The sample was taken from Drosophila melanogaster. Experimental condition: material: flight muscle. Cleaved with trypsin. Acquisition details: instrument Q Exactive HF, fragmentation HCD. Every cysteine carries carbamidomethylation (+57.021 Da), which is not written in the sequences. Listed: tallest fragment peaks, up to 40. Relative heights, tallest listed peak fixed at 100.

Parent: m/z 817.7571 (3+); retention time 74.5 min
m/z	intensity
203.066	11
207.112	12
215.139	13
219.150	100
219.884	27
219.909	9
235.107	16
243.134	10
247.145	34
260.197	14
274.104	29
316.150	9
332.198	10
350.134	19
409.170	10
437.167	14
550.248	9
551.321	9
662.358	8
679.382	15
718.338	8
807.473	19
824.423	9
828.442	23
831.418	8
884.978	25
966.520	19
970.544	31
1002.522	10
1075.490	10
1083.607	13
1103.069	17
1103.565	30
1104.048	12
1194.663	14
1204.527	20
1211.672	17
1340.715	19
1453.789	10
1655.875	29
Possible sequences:
  VFSDAYLSDLEQLYKQQYLK: 0.99
Modified residues: none
Chemical formula: C114H171N25O35
Theoretical neutral mass: 2450.2369 Da
Mass error: +5.1 ppm
Intensity explained: 80%
Cleavages seen: 13 of 19
From protein: NADH dehydrogenase [ubiquinone] 1 alpha subcomplex subunit 10, mitochondrial (ND-42, P91929)
Position in protein: 259-278
Protein's organism: Drosophila melanogaster
Assignments:
m/z 260.197: y2 +LK
m/z 551.321: y4 +QY
m/z 679.382: y5 +Q
m/z 807.473: y6 +K
m/z 970.544: y7 +Y
m/z 1083.607: y8 +L
m/z 1211.672: y9 +Q
m/z 1340.715: y10 +E
m/z 1453.789: y11 +L
m/z 1655.875: y13 +SD
m/z 828.442: y13++
m/z 884.978: y14++ +L
m/z 966.520: y15++ +Y
m/z 1103.069: y18++ +SDA
m/z 247.145: b2 +VF
m/z 662.358: y5-NH3
m/z 1194.663: y9-NH3
m/z 219.150: a2
m/z 203.066: internal-SD
m/z 207.112: internal-FS-CO
m/z 215.139: internal-LE-CO
m/z 235.107: internal-FS
m/z 243.134: internal-LE
m/z 274.104: internal-SDA
m/z 316.150: internal-LSD
m/z 350.134: internal-FSD
m/z 437.167: internal-SDAY
m/z 1103.565: y18++ 13C